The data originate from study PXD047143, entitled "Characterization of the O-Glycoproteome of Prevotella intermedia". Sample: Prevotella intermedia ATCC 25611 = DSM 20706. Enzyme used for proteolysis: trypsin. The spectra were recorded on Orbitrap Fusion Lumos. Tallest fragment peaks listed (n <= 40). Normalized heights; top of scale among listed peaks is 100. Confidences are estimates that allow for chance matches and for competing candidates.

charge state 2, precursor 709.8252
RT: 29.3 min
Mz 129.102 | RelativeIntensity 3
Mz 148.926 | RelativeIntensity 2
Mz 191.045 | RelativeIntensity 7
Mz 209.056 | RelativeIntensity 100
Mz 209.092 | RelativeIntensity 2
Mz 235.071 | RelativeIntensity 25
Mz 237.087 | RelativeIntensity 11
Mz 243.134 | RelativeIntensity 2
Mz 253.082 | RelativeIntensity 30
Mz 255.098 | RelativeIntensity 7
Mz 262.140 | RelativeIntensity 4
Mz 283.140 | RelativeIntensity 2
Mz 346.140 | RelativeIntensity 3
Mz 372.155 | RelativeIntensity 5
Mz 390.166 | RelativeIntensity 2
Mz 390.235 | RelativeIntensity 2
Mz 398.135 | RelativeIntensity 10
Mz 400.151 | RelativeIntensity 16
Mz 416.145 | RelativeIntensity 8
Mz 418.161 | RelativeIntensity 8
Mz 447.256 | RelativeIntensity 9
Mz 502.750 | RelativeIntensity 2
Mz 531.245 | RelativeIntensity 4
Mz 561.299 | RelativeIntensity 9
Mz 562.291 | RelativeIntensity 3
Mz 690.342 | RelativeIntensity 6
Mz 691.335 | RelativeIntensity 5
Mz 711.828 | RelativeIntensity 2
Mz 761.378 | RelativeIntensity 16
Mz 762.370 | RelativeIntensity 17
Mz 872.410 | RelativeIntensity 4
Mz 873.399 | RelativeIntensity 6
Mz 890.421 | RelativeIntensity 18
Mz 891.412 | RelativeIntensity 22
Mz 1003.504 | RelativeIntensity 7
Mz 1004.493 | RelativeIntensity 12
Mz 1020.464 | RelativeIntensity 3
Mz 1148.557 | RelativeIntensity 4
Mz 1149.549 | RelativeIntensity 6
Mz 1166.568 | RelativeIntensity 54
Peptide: ETYLEAENGKDK plus a sodium ion in place of a proton (+21.982 Da), site not determined
Confidence in the match: 90%
Explained peaks: {"262.140": "y2 +DK", "390.235": "y3 +K", "447.256": "y4 +G", "561.299": "y5 +N", "690.342": "y6 +E", "761.378": "y7 +A", "890.421": "y8 +E", "1003.504": "y9 +L", "1166.568": "y10 +Y", "253.082": "b2 +E[Cation:Na]T", "416.145": "b3 +Y", "129.102": "y1-H2O", "872.410": "y8-H2O", "873.399": "y8-NH3", "1148.557": "y10-H2O", "1149.549": "y10-NH3", "235.071": "b2-H2O", "398.135": "b3-H2O", "243.134": "int(LE)"}